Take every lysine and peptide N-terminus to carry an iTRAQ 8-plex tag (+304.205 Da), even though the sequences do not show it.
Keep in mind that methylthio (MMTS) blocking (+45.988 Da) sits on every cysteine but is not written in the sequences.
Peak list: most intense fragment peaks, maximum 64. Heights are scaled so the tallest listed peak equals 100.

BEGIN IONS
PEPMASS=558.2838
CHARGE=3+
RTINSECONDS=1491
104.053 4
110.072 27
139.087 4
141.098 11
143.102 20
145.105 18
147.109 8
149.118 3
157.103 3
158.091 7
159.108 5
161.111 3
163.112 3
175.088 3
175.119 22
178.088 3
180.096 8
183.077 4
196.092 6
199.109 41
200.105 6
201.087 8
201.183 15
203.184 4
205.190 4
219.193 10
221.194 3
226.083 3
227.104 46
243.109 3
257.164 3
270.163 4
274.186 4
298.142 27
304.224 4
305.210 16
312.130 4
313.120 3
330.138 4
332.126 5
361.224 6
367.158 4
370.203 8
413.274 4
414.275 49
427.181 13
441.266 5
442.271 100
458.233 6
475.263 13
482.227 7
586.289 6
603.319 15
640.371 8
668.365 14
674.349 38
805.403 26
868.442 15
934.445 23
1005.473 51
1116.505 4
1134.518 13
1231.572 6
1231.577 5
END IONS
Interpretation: HPEAEMAQNSVR [99%]
Modified residues: only the fixed ones
Chemical formula: C62[13C]7H113N22[15N]O23S
Calculated mass: 1671.8306 Da
Mass error: -0.6 ppm
Share of listed intensity explained: 76%
Cleavages seen: 11 of 11
Measured neutral mass: 1671.830 Da
Interpreted peaks:
immonium M: 104.05
immonium H: 110.07
y1-NH3: 158.09
y1: 175.12
internal EA-H2O: 183.08
internal PE-CO: 199.11
internal AQ: 200.11
internal EA: 201.09
internal PE: 227.10
internal QN: 243.11
y2-NH3: 257.16
b2²⁺: 270.16
y2: 274.19
whole tag: 305.21
internal QNS-H2O: 312.13
internal QNS: 330.14
internal AEM: 332.13
y3: 361.22
b4²⁺: 370.20
a1: 414.28
internal PEAE: 427.18
b1: 442.27
y4-NH3: 458.23
y4: 475.26
y5-NH3: 586.29
y5: 603.32
a3: 640.37
b3: 668.37
y6: 674.35
y7: 805.40
b5: 868.44
y8: 934.45
y9: 1005.47
y10-H2O: 1116.51
y10: 1134.52
y11: 1231.57

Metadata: The origin of the sample is Homo sapiens. Protease: trypsin. The instrument in this experiment was TripleTOF 5600.